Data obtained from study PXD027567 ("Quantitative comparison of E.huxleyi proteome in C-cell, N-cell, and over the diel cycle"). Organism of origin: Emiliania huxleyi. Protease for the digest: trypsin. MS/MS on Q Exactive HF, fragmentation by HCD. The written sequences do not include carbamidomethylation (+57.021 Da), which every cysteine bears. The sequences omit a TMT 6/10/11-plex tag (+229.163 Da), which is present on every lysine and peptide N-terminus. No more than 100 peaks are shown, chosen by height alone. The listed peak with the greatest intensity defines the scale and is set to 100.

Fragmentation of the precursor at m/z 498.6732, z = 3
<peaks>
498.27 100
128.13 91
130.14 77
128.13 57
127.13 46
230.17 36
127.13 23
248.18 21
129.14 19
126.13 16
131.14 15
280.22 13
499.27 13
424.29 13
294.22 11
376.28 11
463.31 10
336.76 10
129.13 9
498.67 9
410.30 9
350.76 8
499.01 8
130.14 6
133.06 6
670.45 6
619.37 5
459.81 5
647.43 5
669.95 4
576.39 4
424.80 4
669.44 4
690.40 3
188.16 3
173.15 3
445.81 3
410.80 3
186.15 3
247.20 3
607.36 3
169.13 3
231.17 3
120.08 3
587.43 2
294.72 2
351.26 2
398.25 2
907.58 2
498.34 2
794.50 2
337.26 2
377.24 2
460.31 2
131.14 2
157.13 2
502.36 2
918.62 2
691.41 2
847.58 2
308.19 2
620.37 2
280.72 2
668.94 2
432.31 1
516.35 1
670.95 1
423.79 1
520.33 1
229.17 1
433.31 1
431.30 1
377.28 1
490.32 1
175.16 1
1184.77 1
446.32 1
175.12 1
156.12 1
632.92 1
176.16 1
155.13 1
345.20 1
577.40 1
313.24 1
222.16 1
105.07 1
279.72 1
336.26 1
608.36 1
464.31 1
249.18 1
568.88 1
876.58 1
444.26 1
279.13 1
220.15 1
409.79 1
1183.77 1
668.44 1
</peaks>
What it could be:
#1 KLFALSK, 99%
Mods: only the fixed ones
Calculated mass: 1492.9950 Da
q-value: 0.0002
Order not fixed by the main ion series: none
Matched peaks: 128.13 = reporter ion, 130.14 = reporter ion, 128.13 = reporter ion, 127.13 = reporter ion, 230.17 = cleaved tag, 127.13 = reporter ion, 129.14 = reporter ion, 126.13 = reporter ion, 131.14 = reporter ion, 424.29 = b3++, 294.22 = b1++, 376.28 = y1, 463.31 = y2, 129.13 = reporter ion, 498.67 = precursor+++, 350.76 = b2++, 499.01 = precursor+++ iso1, 130.14 = reporter ion, 459.81 = b4++, 647.43 = y4, 576.39 = y3, 424.80 = b3++ iso1, 231.17 = cleaved tag iso1, 120.08 = imm F, 587.43 = b1, 294.72 = b1++ iso1, 351.26 = b2++ iso1, 907.58 = y6, 794.50 = y5, 460.31 = b4++ iso1, 131.14 = reporter ion, 918.62 = b4, 847.58 = b3, 516.35 = b5++, 377.28 = y1 iso1, 577.40 = y3 iso1, 464.31 = y2 iso1